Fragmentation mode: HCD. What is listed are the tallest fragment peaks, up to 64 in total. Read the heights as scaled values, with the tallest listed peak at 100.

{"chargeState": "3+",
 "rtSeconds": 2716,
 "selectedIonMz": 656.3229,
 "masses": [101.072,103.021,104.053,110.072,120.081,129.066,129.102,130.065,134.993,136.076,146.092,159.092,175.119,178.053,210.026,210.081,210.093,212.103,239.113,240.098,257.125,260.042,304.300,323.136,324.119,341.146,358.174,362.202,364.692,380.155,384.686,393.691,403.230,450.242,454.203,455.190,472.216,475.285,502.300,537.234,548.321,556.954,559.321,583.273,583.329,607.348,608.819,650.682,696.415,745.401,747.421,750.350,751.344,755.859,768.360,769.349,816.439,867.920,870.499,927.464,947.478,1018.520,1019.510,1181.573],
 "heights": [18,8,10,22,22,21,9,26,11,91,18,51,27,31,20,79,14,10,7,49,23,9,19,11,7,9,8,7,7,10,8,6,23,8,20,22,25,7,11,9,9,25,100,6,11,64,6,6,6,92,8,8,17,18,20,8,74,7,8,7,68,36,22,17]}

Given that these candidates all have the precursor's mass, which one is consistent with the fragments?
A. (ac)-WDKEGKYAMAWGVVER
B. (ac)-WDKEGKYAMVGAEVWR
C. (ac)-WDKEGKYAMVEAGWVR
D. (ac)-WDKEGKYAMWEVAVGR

Answer: A, (ac)-WDKEGKYAMAWGVVER. b and y ions matched in the spectrum: 11 for A, 7 for B, 7 for C and 7 for D.

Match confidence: secure
Matched peaks:
y1: 175.119
y3: 403.230
y4: 502.300
y5: 559.321
y6: 745.401
y7: 816.439
y8: 947.478
y9: 1018.520
y10: 1181.573
b3: 472.216
b6^2+: 393.691
y6-17^2+: 364.692
b3-17: 455.190
b6-17: 769.349
b6-18^2+: 384.686
immonium M: 104.053
immonium Y: 136.076
immonium W: 159.092